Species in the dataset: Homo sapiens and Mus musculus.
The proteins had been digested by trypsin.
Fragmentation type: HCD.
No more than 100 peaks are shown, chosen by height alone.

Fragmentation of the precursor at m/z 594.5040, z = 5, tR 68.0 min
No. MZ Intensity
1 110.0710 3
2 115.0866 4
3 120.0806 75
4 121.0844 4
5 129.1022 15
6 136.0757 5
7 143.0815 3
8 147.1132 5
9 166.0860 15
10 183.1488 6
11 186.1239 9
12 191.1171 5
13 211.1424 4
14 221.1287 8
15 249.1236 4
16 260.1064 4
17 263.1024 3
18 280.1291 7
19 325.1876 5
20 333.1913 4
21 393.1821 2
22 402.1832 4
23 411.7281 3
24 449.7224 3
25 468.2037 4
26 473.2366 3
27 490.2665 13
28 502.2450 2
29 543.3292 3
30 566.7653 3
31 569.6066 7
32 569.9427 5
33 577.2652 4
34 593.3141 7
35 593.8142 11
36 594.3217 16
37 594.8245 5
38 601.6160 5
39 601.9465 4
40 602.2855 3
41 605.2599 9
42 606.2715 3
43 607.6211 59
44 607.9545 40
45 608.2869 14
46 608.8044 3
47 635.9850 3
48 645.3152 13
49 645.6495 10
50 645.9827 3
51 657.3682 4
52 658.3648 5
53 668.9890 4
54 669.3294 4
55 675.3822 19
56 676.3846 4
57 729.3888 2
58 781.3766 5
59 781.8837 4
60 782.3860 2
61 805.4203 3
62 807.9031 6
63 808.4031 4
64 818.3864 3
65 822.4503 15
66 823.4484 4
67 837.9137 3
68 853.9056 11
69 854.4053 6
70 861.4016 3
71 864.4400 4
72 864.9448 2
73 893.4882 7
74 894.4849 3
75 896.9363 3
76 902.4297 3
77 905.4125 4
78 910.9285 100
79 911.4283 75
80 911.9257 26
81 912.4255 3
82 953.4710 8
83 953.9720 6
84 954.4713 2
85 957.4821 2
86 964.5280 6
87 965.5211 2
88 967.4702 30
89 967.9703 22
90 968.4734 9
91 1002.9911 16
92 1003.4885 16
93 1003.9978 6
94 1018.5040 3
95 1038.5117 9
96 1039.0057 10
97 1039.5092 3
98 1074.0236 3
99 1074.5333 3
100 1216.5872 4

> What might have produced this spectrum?
VC[Carbamidomethyl]HAHPTLSEAFREANLAAAFGKPINF - almost certain, 99%

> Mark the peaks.
H immonium	110.0710
int. AA-CO	115.0866
F immonium	120.0806
F immonium M+1	121.0844
int. AA	143.0815
y1	166.0860
int. PI-CO	183.1488
int. GK	186.1239
int. PI	211.1424
b2	260.1064
y2-NH3	263.1024
y2	280.1291
int. PIN	325.1876
int. FGK	333.1913
b7-H2O^2	393.1821
b7^2	402.1832
y7^2	411.7281
b8-H2O^2	449.7224
b4	468.2037
y4-NH3	473.2366
y4	490.2665
b9^2	502.2450
b10^2	566.7653
b15^3	569.6066
b15^3 M+1	569.9427
a5	577.2652
b5	605.2599
b16^3	607.6211
b16^3 M+1	607.9545
b16^3 M+2	608.2869
b17^3	645.3152
b17^3 M+1	645.6495
b17^3 M+2	645.9827
b18^3	668.9890
b18^3 M+1	669.3294
y6	675.3822
y6 M+1	676.3846
y7-NH3	805.4203
b14^2	818.3864
y7	822.4503
y7 M+1	823.4484
b15^2	853.9056
b15^2 M+1	854.4053
y8	893.4882
y8 M+1	894.4849
b16^2	910.9285
b16^2 M+1	911.4283
b16^2 M+2	911.9257
b16^2 M+3	912.4255
y9	964.5280
b17^2	967.4702
b17^2 M+1	967.9703
b17^2 M+2	968.4734
b18^2	1002.9911
b18^2 M+1	1003.4885
b18^2 M+2	1003.9978
y19-NH3^2	1018.5040
b19^2	1038.5117
b19^2 M+1	1039.0057
b19^2 M+2	1039.5092
b20^2	1074.0236
b20^2 M+1	1074.5333

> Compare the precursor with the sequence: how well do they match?
Since the calculated m/z is 594.5036, the error works out to +0.8 ppm.

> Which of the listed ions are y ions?
y1, y2, y4, y6, y7, y8 and y9.

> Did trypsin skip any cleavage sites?
The sequence shows 1: after R13.

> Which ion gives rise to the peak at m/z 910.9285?
m/z 910.9285, ion b16^2, the first 16 residues (VCHAHPTLSEAFREAN), charge 2+.